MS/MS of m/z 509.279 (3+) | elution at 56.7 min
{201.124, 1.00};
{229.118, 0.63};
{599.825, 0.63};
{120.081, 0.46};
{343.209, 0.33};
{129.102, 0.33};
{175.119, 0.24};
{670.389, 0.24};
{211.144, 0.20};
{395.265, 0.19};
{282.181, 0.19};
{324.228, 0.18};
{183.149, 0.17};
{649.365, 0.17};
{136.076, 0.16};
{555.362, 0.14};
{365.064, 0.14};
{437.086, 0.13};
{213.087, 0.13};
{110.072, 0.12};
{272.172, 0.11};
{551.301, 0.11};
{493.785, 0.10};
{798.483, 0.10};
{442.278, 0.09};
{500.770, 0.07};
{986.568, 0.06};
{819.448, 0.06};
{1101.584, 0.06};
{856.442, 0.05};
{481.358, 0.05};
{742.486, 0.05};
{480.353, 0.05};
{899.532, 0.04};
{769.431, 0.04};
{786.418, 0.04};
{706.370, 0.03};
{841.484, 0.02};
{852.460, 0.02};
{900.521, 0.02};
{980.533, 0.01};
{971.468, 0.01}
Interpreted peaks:
y1 +R	175.119
y3 +PA	343.209
y4 +V	442.278
y5 +L	555.362
y6 +D	670.389
y7 +K	798.483
y8 +T	899.532
y9 +S	986.568
y9^2+	493.785
y10 +D	1101.584
y10^2+	551.301
y11^2+ +P	599.825
y12^2+ +V	649.365
b2 +DL	229.118
b8	856.442
b9 +D	971.468
a2	201.124
int. PD	213.087
Leading candidate: DLVPDSTKDLVPAR [high, 99%]
Chemical formula: C66H112N18O23
Calculated mass: 1524.8148 Da
Share of listed intensity explained: 59%
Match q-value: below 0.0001
Stretches of unproven order: D1-L2, P12-A13

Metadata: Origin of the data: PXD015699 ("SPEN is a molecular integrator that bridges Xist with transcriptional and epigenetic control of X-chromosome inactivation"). The sample comes from Mus musculus. Conditions of this sample: material: nuclear extract; extract: GFP-trap immunoprecipitate. The protein sample was treated with trypsin for digestion. Fragment spectra were generated by HCD and measured on Q Exactive HF-X.